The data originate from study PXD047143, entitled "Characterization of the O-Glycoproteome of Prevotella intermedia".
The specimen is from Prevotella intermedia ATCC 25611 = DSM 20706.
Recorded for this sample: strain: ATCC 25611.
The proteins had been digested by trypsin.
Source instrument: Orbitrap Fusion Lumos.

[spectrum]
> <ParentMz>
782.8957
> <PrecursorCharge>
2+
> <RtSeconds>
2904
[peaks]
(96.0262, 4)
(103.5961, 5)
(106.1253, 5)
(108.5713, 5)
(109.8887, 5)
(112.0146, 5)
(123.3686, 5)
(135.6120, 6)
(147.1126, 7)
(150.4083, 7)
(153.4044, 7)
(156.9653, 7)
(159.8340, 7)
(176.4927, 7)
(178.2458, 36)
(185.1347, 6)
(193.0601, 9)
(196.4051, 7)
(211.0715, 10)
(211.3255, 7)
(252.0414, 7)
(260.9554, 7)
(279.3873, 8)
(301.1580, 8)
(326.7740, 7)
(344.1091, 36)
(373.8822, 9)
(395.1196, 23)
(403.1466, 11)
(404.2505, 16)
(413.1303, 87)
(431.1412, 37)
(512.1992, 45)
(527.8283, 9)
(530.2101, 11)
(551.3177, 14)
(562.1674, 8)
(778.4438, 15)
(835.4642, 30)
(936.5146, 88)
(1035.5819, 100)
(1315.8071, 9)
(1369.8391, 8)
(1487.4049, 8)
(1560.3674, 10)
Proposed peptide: [+42.0106]-EGDSVVTGGGIFGTVK
Est. probability: 90%
Alternatives: none
Modified residues: acetylation on the N-terminus
Formula: C68H109N17O25
Calculated mass: 1563.7781 Da
Matched intensity: 66%
Backbone bonds with an ion: 9 of 15
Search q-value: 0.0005
Stretches of unproven order: E1-D3, G9-I11, G13-V15
Interpreted peaks:
1035.58	y11+
936.51	y10+
413.13	b4-H2O+
512.20	b5-H2O+
431.14	b4+
344.11	b3+
835.46	y9+
404.25	y4+
778.44	y8+
551.32	y5+
403.15	a4+
530.21	b5+
211.07	b2-H2O+
147.11	y1+